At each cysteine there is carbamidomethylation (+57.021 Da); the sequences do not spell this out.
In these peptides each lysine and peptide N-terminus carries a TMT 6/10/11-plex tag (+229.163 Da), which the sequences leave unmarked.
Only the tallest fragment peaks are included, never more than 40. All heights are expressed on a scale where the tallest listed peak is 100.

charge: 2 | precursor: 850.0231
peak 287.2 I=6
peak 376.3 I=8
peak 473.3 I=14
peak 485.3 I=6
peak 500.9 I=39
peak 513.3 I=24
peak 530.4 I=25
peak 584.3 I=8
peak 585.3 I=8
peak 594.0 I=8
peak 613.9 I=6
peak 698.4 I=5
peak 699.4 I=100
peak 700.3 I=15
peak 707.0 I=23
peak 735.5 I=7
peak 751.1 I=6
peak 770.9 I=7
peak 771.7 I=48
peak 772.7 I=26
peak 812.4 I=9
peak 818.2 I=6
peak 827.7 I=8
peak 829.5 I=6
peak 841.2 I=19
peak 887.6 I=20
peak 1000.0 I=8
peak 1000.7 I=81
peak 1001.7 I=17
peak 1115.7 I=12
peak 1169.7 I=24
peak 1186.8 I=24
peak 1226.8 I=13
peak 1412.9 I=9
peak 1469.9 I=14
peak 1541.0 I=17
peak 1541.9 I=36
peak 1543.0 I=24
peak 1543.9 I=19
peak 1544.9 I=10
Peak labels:
ion	m/z
y1 +K	376.3
y2 +P	473.3
y3 +G	530.4
y4 +K	887.6
y5 +I	1000.7
y5^2+	500.9
y6 +D	1115.7
y7 +A	1186.8
y7^2+	594.0
y9 +PE	1412.9
y9^2+	707.0
b1 +G	287.2
b3 +PE	513.3
b4 +A	584.3
b5 +D	699.4
b6 +I	812.4
b7 +K	1169.7
b8 +G	1226.8
b8^2+	613.9
a3	485.3
parent-H2O^2+	841.2
b5 13C	700.3
y5 13C	1001.7
Likeliest peptide: GPEADIKGPK [almost certain, 99%]
Calculated monoisotopic mass: 1698.0285 Da | Share of listed intensity explained: 67% | Cleavages seen: 8 of 9 | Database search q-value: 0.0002 | From protein: Neuroblast differentiation-associated protein AHNAK (AHNAK, Q09666) | Position in protein: 4752-4761 | Taxon: Homo sapiens | Observed mass: 1698.032 Da

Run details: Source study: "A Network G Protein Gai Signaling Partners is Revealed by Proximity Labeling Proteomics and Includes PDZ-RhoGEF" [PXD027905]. Sample from Homo sapiens. The peptides come from proteins digested with trypsin. Mass spectrometer Orbitrap Fusion, fragmentation CID. Fragments were measured at unit resolution, so match them within 0.5 m/z.